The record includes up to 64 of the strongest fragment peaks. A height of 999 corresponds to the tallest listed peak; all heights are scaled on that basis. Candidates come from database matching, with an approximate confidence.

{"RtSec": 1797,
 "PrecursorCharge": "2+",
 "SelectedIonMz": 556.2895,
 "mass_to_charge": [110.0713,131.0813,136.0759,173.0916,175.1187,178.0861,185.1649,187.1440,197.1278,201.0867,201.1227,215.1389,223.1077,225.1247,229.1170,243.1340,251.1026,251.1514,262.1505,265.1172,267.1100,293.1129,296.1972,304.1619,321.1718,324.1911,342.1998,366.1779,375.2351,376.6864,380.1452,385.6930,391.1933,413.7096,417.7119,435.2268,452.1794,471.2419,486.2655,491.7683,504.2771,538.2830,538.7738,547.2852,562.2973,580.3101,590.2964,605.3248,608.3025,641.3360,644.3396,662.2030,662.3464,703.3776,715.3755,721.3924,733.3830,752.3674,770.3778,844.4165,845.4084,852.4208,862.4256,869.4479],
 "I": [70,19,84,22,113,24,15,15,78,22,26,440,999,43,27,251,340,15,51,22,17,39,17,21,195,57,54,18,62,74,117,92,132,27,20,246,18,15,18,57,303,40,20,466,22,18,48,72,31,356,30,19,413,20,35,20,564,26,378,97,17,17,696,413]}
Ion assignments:
547.2852  parent-H2O 2+
215.1389  a2
869.4479  y7
770.3778  y6
641.3360  y5
504.2771  y4
243.1340  b2
435.2268  y7 2+
321.1718  y5 2+
391.1933  y3
175.1187  y1
385.6930  y6 2+
376.6864  y6-H2O 2+
110.0713  immonium H
491.7683  y8 2+
324.1911  b3-H2O
342.1998  b3
590.2964  b5-H2O
225.1247  b2-H2O
608.3025  b5
229.1170  internal VE
752.3674  y6-H2O
201.1227  internal LS
304.1619  y2
721.3924  b6
703.3776  b6-H2O
366.1779  internal VEH
580.3101  a5
486.2655  y4-H2O
267.1100  internal EH
852.4208  y7-NH3
471.2419  b4
251.1514  internal HL
Rank 1: EIVEHLSER
Est. probability: 99%
Mods: none; Elemental formula: C47H78N14O17; Theoretical neutral mass: 1110.5669 Da; Precursor mass error: -2.2 ppm; Explained intensity: 50%; Order not shown by the fragments: none
Another precursor seems to contribute: SYEAGTEISR/2 at m/z 556.76, with b2 251.1026, y2 262.1505, y3 375.2351, b3 380.1452, y5 605.3248, y6 662.3464, y7 733.3830, y8 862.4256

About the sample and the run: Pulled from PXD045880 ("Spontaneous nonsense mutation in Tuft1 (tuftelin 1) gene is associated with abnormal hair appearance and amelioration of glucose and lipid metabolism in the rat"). The sample originates from Rattus norvegicus. Conditions of this sample: strain: BXH6 recombinant inbred; material: liver; genotype: wild type. Peptides were produced with trypsin as the protease. Acquisition: HCD on Orbitrap Exploris 480.